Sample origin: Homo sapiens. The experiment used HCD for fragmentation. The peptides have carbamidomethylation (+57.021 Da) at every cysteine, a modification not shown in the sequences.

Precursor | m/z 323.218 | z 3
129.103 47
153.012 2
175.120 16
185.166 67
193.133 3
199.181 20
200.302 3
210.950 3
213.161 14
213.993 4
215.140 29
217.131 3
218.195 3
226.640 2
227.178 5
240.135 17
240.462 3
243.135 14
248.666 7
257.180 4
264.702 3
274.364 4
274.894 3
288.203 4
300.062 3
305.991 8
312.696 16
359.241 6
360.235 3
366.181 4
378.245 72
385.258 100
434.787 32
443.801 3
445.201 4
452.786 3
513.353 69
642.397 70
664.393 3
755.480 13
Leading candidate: VILEKPIR, 99%
Mods: none
Calculated monoisotopic mass: 966.6226 Da
Source protein: Protein kinase C zeta type (PRKCZ, Q05513)
Protein positions: 469-476
Species: Homo sapiens
Measured neutral mass: 966.632 Da
Order taken from the database: none
Explained peaks:
- 385.26: y3
- 378.25: y6 2+
- 642.40: y5
- 513.35: y4
- 185.17: a2
- 434.79: y7 2+
- 215.14: int LE-CO
- 199.18: int IL-CO
- 312.70: y5-H2O 2+
- 175.12: y1
- 213.16: b2
- 243.14: int LE
- 755.48: y6
- 248.67: y4-NH3 2+
- 227.18: int IL
- 257.18: y4 2+
- 288.20: y2
- 193.13: y3 2+